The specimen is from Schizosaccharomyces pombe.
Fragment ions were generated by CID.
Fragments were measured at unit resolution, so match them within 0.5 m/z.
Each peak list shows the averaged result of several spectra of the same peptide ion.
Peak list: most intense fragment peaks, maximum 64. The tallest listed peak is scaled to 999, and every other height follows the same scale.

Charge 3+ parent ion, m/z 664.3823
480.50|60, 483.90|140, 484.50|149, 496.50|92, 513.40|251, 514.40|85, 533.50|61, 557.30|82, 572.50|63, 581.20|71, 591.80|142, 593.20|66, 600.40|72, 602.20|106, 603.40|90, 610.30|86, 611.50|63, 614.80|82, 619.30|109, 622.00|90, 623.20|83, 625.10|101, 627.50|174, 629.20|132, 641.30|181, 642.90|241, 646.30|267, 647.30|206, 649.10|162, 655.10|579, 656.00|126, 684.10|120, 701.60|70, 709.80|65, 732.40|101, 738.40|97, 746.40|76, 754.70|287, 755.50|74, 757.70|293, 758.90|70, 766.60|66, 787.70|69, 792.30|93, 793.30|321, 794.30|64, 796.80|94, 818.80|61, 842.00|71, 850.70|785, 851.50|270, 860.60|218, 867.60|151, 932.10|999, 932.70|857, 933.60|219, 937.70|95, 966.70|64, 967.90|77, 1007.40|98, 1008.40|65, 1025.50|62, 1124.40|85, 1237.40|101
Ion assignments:
  641.30 y_5
  754.70 y_6
  867.60 y_7
  966.70 y_8
  483.90 y_8++
  591.80 y_10++
  627.50 y_11++
  684.10 y_12++
  757.70 y_13++
  793.30 y_14++
  850.70 y_15++
  932.10 y_16++
  622.00 y_16+++
  738.40 b_6
  1025.50 b_9
  619.30 b_11++
  860.60 b_15++
  513.40 y_4 or b_9++
ID: KYDAFIASEVLIKQIPR (confidence 0.99)
Modifications: none
Order not fixed by the main ion series: S8-E9, K13-I15, P16-R17